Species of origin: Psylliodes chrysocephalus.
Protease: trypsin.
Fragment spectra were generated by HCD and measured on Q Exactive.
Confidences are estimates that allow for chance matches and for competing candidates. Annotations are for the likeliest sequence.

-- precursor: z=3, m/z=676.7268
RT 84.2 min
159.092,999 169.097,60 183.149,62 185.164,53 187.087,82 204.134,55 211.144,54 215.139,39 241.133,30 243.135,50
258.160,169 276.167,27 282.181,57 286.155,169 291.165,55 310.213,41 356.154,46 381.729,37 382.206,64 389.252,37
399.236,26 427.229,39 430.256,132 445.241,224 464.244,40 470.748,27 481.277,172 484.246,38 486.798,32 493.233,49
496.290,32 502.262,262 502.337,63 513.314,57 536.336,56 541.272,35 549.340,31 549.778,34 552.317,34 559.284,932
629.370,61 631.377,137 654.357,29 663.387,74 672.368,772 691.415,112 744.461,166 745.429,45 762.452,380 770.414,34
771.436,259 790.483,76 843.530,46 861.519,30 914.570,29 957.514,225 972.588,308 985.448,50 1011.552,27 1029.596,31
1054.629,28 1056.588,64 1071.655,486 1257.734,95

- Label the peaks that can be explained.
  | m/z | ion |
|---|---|
| 204.134 | y2 +GK |
| 291.165 | y3 +S |
| 445.241 | y5 +PG |
| 502.262 | y6 +G |
| 559.284 | y7 +G |
| 672.368 | y8 +L |
| 771.436 | y9 +V |
| 957.514 | y10 +W |
| 1056.588 | y11 +V |
| 169.097 | b2 +AP |
| 282.181 | b3 +I |
| 549.340 | b6 +PGL |
| 663.387 | b7 +N |
| 762.452 | b8 +V |
| 972.588 | b10 +PI |
| 1071.655 | b11 +V |
| 1257.734 | b12 +W |
| 427.229 | y5-H2O |
| 484.246 | y6-H2O |
| 541.272 | y7-H2O |
| 654.357 | y8-H2O |
| 470.748 | y10-NH3^2 |
| 745.429 | b8-NH3 |
| 1054.629 | b11-NH3 |
| 183.149 | internal-PI-CO |
| 211.144 | internal-PI |
| 258.160 | internal-VW-CO |
| 286.155 | internal-VW |
| 310.213 | internal-VPI |
| 382.206 | internal-PGLN |
| 399.236 | internal-IVW |
| 481.277 | internal-PGLNV |
| 496.290 | internal-PIVW |
| 159.092 | imm. W |

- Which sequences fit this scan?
  #1 APIPGLNVPIVWVLGGPGSGK (prob. 99%)

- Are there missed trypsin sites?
  No, none.

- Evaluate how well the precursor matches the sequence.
  The deviation from the calculated m/z of 676.7262 is +0.9 ppm.